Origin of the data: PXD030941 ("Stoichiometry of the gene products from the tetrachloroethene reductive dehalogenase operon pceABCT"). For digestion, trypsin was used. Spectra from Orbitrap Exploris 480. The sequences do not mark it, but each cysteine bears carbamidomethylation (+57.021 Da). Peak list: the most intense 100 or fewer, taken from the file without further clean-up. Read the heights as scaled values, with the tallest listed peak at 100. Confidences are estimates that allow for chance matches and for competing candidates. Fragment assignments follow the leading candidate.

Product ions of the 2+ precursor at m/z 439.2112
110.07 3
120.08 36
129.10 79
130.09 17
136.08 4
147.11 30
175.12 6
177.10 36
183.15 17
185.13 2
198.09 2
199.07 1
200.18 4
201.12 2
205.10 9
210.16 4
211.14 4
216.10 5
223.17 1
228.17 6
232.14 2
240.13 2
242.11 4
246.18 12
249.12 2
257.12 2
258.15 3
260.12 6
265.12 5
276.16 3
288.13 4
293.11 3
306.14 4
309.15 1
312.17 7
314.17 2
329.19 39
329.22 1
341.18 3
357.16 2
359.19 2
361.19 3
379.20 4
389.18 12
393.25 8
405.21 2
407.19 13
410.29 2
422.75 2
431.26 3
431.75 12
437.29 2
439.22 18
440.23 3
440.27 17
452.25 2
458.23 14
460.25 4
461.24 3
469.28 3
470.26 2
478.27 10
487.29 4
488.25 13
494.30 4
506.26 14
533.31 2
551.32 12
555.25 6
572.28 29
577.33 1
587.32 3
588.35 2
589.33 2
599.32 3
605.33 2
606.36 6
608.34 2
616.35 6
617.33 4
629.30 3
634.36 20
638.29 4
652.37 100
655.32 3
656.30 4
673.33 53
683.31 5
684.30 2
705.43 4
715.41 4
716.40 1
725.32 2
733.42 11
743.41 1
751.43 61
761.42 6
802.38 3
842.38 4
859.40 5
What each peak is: 673.33 = y6, 329.19 = y3, 177.10 = a2, 120.08 = Imm-F, 572.28 = y5, 458.23 = y4, 205.10 = b2, 312.17 = y3-NH3, 175.12 = y1, 555.25 = y5-NH3, 288.13 = b3-H2O, 306.14 = b3, 656.30 = y6-NH3, 802.38 = y7-H2O, 440.23 = y4-H2O, 655.32 = y6-H2O, 232.14 = y2
Possible identities:
1. GFTNEPGR | 0.99
Modifications: none | Chemical formula: C37H56N12O13 | Calculated mass: 876.4090 Da | Cleavages seen: 6 of 7 | Residues the ladder does not order: G1-F2